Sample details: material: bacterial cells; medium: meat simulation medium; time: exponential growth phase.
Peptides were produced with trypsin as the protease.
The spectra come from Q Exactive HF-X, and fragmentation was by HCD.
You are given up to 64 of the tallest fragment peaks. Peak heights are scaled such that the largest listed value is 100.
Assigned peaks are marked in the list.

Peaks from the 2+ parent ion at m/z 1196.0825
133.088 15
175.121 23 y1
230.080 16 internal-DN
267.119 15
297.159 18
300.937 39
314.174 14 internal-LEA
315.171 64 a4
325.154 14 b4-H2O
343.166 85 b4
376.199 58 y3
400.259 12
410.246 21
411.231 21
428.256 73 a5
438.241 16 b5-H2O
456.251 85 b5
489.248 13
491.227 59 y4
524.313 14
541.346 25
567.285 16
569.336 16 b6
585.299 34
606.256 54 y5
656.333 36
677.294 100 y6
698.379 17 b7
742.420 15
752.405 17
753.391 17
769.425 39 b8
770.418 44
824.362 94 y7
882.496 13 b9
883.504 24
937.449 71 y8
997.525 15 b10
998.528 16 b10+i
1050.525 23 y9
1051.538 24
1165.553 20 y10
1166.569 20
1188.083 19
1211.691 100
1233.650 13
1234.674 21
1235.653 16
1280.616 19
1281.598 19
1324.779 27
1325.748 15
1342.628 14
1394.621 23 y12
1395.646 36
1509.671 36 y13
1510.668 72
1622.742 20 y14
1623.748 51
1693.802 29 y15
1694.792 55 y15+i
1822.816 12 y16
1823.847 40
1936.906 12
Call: IN(deam)GGLLEALDNDDILFADDSNR
Chance of being right: 65%
Alternatives: IN(deam)GGLIEALDNDDILFADDSNR 30%
I/L variants: identical fragment masses.